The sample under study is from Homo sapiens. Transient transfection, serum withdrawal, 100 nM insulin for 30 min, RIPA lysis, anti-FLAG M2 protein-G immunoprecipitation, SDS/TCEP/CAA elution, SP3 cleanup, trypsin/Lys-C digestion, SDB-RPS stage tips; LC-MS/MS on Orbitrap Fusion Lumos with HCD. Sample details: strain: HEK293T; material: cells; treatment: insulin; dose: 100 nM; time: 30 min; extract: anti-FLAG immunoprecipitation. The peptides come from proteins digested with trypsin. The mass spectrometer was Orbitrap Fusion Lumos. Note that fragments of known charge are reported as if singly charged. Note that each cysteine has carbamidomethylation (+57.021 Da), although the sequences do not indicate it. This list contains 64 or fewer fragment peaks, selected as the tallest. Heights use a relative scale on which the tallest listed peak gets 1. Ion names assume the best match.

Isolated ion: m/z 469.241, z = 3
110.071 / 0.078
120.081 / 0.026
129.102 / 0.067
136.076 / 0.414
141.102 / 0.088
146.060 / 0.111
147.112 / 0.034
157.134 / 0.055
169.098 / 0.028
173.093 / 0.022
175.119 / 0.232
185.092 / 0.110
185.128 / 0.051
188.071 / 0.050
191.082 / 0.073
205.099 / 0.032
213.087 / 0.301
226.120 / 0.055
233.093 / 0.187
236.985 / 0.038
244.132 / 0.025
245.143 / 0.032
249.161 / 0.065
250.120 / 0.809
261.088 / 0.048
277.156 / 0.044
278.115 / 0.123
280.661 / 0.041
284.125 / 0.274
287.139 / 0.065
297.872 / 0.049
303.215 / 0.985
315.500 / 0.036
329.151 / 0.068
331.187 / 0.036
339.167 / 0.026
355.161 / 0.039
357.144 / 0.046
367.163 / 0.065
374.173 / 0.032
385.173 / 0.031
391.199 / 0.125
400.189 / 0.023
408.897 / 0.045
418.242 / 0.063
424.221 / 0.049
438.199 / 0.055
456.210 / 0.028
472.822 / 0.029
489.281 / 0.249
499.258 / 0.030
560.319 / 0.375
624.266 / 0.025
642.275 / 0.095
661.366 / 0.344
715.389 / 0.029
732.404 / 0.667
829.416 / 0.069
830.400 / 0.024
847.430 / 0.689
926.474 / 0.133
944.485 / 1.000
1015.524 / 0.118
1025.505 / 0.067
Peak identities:
* 944.485 = y9
* 303.215 = y2
* 250.120 = a2
* 847.430 = y8
* 732.404 = y7
* 136.076 = imm Y
* 560.319 = y5
* 661.366 = y6
* 213.087 = internal PD
* 284.125 = internal APD
* 489.281 = y4
* 175.119 = y1
* 926.474 = y9-H2O
* 391.199 = b3
* 278.115 = b2
* 1015.524 = y10
* 185.092 = internal PD-CO
* 141.102 = internal AP-CO
* 829.416 = y8-H2O
* 249.161 = internal YL-CO
* 418.242 = y3
* 157.134 = internal LA-CO
* 185.128 = internal LA
* 424.221 = y8++
* 261.088 = b2-NH3
* 277.156 = internal YL
* 280.661 = y5++
* 355.161 = internal APDA
* 331.187 = y6++
* 374.173 = b3-NH3
* 245.143 = y4++
* 385.173 = internal PDAT
* 499.258 = y10-H2O++
* 456.210 = internal PDATA
* 169.098 = internal AP
* 244.132 = internal DK
* 830.400 = y8-NH3
* 173.093 = internal AT
Interpretation: NYLAPDATAADKR (firm)
PTMs: none
Formula: C60H96N18O21
Matched intensity: 84%
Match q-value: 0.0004
Precursor neutral mass: 1404.701 Da
Order not fixed by the main ion series: N1-Y2